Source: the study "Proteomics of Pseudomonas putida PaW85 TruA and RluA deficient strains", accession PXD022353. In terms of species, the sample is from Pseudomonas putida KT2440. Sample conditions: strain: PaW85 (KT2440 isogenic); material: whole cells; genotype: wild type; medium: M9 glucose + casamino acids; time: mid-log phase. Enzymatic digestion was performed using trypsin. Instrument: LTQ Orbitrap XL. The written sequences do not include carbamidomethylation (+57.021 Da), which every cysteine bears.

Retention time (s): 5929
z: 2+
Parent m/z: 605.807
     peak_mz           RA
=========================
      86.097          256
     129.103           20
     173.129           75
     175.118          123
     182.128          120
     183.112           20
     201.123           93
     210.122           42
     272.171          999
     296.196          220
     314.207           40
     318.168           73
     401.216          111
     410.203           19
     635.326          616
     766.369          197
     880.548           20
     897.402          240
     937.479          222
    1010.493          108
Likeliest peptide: VTIMMPHPER
Match confidence: 99%
Molecular formula: C52H87N15O14S2
Calculated mass: 1209.5998 Da
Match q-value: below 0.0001
Protein: Phosphoribosylformylglycinamidine synthase (purL, Q88P16)
Protein positions: 1258-1267
Species: Pseudomonas putida
Residues whose order the peaks leave open: V1-T2, P6-H7, P8-E9
Peak annotations:
- 86.097: immonium L/I
- 173.129: a2
- 175.118: y1
- 183.112: b2-H2O
- 201.123: b2
- 296.196: b3-H2O
- 314.207: b3
- 318.168: y5(2+)
- 401.216: y3
- 635.326: y5
- 766.369: y6
- 897.402: y7
- 1010.493: y8